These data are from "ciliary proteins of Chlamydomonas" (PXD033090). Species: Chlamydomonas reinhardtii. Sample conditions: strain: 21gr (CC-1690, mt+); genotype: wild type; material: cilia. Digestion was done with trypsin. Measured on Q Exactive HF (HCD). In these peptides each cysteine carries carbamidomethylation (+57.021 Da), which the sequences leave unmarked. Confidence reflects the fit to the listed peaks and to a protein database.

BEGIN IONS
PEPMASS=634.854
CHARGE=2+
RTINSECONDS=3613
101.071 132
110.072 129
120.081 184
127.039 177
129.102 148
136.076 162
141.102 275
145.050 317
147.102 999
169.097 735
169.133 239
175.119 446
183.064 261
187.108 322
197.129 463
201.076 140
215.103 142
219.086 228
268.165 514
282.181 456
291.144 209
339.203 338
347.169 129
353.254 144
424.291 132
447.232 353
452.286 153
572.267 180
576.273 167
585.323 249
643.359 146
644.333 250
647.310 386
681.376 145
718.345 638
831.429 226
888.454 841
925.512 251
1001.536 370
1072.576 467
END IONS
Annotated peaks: 175.12 y1; 447.23 y4; 576.27 y5; 647.31 y6; 718.35 y7; 831.43 y8; 888.45 y9; 1001.54 y10; 1072.58 y11; 585.32 y12^2; 197.13 b2; 268.17 b3; 169.13 a2; 141.10 internal PA-CO; 169.10 internal PA; 282.18 internal PAL; 339.20 internal PALG; 452.29 internal PALGL; 101.07 immonium Q
Possible sequences:
* VPALGLAAEGSQR, very high, 99%
Modifications: none
Elemental formula: C54H93N17O18
Share of listed intensity explained: 61%
Cleavages seen: 10 of 12
From protein: Uncharacterized protein (CHLRE_11g475600v5, A0A2K3D8B9)
Location: 3033-3045
Species: Chlamydomonas reinhardtii
Neutral mass: 1267.693 Da
Residues the ladder does not order: G10-Q12